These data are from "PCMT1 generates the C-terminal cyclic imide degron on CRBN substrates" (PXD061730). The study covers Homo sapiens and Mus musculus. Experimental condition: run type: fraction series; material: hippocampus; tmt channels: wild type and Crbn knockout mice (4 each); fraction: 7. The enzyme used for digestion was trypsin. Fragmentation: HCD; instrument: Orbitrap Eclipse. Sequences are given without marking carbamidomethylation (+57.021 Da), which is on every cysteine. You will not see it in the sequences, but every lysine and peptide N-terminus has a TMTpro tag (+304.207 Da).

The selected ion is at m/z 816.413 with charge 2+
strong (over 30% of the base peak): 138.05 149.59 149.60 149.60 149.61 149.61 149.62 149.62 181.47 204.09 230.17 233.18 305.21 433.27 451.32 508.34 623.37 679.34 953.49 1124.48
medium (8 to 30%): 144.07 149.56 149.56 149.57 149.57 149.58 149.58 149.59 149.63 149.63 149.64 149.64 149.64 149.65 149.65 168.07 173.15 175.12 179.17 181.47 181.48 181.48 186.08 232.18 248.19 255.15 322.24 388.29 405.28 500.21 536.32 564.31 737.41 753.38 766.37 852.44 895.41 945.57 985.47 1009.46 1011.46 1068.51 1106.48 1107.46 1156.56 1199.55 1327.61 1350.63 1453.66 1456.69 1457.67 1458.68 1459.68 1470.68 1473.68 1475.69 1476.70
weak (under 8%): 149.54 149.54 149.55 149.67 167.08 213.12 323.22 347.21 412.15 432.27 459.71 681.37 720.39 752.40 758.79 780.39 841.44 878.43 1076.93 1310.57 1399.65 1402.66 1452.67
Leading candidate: QMDTN[Deamidated]NDGK
Estimated confidence: 98%
Modifications: deamidation on N5
Theoretical neutral mass: 1630.8118 Da
Explained intensity: 34%
Bonds covered: 8 of 8
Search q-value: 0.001
Ion assignments: {"451.32": "y1", "508.34": "y2", "623.37": "y3", "737.41": "y4", "852.44": "y5", "953.49": "y6", "1068.51": "y7", "1199.55": "y8", "433.27": "b1", "564.31": "b2", "679.34": "b3", "780.39": "b4", "895.41": "b5", "1009.46": "b6", "1124.48": "b7", "720.39": "y4-NH3", "1106.48": "b7-H2O", "1107.46": "b7-NH3", "405.28": "a1", "536.32": "a2", "305.21": "cleaved tag"}